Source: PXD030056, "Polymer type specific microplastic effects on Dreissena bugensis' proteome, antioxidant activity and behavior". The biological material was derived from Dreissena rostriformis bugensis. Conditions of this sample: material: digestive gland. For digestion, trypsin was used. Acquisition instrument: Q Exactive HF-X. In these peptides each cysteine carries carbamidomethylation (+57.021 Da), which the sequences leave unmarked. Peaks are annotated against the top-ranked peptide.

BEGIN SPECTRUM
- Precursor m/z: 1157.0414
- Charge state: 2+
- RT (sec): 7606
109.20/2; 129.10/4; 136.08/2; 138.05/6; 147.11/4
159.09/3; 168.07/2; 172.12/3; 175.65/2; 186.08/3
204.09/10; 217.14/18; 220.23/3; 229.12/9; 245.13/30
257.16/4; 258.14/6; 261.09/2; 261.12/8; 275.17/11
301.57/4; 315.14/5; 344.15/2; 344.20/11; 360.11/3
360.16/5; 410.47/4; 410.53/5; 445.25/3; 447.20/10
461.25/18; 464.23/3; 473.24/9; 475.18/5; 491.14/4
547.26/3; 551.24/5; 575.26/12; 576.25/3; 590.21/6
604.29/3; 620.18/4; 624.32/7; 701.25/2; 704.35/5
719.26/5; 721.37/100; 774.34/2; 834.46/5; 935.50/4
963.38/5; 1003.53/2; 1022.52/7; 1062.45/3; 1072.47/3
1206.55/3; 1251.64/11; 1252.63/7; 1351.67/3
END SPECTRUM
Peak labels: 129.10 is y1-H2O, 136.08 is imm Y, 147.11 is y1, 159.09 is imm W, 217.14 is a2, 229.12 is internal VE, 245.13 is b2, 257.16 is y2-H2O, 258.14 is y2-NH3, 261.12 is internal PY, 275.17 is y2, 315.14 is internal WQ, 344.20 is b3, 360.16 is internal VEM, 445.25 is a4, 447.20 is internal PYW, 461.25 is y3, 473.24 is b4, 491.14 is internal EMDD, 575.26 is internal PYWQ, 604.29 is b5, 624.32 is y4, 704.35 is y5-NH3, 721.37 is y5, 834.46 is y6, 935.50 is y7, 963.38 is b8, 1022.52 is y8, 1062.45 is b9, 1251.64 is y10
Hits:
- MIVEMDDEVTQSTIPYWQK, 99%
Elemental formula: C102H157N23O34S2; Monoisotopic mass: 2312.0705 Da; Error: -1.0 ppm; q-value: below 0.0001; From protein: Alanine--tRNA ligase (DPMN_169393, A0A9D4DV47); Measured neutral mass: 2312.068 Da; Order taken from the database: M1-I2, D6-E8, T10-Q11